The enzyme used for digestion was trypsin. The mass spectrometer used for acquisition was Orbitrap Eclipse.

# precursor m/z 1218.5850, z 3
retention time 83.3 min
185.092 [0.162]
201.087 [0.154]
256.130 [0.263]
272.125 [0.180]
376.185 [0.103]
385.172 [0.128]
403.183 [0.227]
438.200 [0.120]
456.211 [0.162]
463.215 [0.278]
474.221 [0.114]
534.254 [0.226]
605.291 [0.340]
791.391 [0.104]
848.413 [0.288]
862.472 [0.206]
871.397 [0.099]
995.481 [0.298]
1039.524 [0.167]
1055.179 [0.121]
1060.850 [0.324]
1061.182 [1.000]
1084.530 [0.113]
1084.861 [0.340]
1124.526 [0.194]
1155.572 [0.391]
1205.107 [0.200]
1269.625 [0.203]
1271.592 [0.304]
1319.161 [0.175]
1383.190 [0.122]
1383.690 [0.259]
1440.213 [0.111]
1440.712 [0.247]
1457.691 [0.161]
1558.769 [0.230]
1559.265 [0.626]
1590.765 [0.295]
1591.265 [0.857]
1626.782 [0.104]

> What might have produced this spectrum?
TTAEAPGM(ox)NGAVEVPRPTNTSVSVFEFGSVAASNDK
Confidence: 98%

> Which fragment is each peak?
376.185 = y3, 463.215 = y4, 534.254 = y5, 605.291 = y6, 791.391 = y8, 848.413 = y9, 995.481 = y10, 1124.526 = y11, 1271.592 = y12, 1457.691 = y14, 1155.572 = y22 2+, 1205.107 = y23 2+, 1269.625 = y24 2+, 1319.161 = y25 2+, 1383.190 = y27 2+, 1440.213 = y28 2+, 1590.765 = y31 2+, 403.183 = b4, 474.221 = b5, 1558.769 = y31-CH4SO 2+, 185.092 = b2-H2O, 256.130 = b3-H2O, 385.172 = b4-H2O, 456.211 = b5-H2O, 201.087 = internal AE, 272.125 = internal AEA, 1383.690 = y27 2+ M+1, 1440.712 = y28 2+ M+1, 1559.265 = y31-CH4SO 2+ M+1, 1591.265 = y31 2+ M+1

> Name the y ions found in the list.
y3, y4, y5, y6, y8, y9, y10, y11, y12, y14, y22, y23, y24, y25, y27, y28 and y31.